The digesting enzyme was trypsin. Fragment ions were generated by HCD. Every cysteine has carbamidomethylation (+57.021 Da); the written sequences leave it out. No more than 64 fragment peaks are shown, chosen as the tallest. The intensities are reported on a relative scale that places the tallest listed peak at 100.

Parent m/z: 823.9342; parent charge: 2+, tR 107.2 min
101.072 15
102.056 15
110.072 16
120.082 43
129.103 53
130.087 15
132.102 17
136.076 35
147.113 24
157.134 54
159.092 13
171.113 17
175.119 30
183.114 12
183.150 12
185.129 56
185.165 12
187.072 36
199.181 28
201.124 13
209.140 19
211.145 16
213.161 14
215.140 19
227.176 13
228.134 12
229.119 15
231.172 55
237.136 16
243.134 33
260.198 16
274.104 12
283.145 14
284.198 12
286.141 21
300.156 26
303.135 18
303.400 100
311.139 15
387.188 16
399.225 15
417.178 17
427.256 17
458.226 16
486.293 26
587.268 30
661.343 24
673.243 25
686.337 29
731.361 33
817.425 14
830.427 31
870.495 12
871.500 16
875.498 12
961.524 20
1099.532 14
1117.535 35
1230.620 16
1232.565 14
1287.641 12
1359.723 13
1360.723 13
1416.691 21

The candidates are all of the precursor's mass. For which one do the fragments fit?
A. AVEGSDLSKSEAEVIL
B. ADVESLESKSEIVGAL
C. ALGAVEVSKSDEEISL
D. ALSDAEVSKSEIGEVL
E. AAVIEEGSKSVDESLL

D fits best. Count the b and y ions that match: 3 for A, 3 for B, 2 for C, 12 for D and 1 for E.

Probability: 99%
Annotation: y1 at 132.10 | y2 at 231.17 | y9 at 961.52 | b2 at 185.13 | b4 at 387.19 | b5 at 458.23 | b6 at 587.27 | b7 at 686.34 | b11 at 1117.54 | b12 at 1230.62 | b13 at 1287.64 | b14 at 1416.69 | y2-H2O at 213.16 | y4-H2O at 399.23 | b11-H2O at 1099.53 | a2 at 157.13 | SDA internal at 274.10 | GEV internal at 286.14 | AEV internal at 300.16 | imm. E at 102.06